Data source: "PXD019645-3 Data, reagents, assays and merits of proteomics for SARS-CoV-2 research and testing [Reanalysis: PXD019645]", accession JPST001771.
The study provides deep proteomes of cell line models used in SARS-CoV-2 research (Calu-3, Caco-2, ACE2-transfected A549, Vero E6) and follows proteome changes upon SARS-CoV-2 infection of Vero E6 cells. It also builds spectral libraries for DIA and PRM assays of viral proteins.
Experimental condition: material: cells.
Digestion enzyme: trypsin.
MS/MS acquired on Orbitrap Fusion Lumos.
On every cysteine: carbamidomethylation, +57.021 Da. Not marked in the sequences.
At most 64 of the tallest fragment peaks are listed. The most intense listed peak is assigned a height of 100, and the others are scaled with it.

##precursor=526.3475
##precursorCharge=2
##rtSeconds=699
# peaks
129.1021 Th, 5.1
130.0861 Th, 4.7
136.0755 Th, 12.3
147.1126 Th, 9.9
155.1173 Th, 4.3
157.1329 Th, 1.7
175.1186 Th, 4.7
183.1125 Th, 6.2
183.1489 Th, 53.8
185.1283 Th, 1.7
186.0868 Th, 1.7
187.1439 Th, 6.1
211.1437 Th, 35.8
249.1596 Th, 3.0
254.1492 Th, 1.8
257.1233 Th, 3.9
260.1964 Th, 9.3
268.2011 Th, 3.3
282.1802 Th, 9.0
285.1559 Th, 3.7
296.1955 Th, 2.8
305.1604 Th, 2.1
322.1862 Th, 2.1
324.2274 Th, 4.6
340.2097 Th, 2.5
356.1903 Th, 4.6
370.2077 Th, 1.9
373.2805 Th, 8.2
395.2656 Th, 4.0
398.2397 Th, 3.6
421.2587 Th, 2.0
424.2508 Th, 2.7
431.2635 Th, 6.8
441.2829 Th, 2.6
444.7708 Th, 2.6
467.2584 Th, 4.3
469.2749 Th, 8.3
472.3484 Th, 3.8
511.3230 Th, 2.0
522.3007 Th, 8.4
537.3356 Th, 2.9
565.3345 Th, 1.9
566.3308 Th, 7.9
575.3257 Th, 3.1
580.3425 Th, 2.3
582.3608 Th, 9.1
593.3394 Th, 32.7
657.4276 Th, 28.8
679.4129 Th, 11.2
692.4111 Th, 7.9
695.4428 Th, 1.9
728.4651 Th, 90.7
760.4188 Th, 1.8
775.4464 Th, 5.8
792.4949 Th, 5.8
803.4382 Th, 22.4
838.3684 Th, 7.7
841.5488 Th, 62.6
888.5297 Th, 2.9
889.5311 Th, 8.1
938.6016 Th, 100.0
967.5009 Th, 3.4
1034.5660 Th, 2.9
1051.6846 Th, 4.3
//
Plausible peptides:
1. LPLAGQVLLK (confidence 0.99)
Modifications: none | Formula: C50H90N12O12 | Theoretical neutral mass: 1050.6801 Da | Mass error: +0.3 ppm | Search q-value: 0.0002 | Measured neutral mass: 1050.680 Da | Order not fixed by the main ion series: G5-Q6
Labelled peaks:
ion	m/z
y1-H2O	129.1021
y1-NH3	130.0861
y1	147.1126
internal-LA-CO	157.1329
a2	183.1489
internal-LA	185.1283
internal-GQ	186.0868
b2	211.1437
internal-AGQ	257.1233
y2	260.1964
internal-PLA	282.1802
internal-GQV	285.1559
b3	324.2274
internal-AGQV	356.1903
internal-LAGQ	370.2077
y3	373.2805
b4	395.2656
internal-GQVL	398.2397
internal-PLAGQ	467.2584
y4	472.3484
internal-PLAGQV	566.3308
b6	580.3425
y6	657.4276
b7	679.4129
y7	728.4651
b8	792.4949
y8	841.5488
y9	938.6016
parent	1051.6846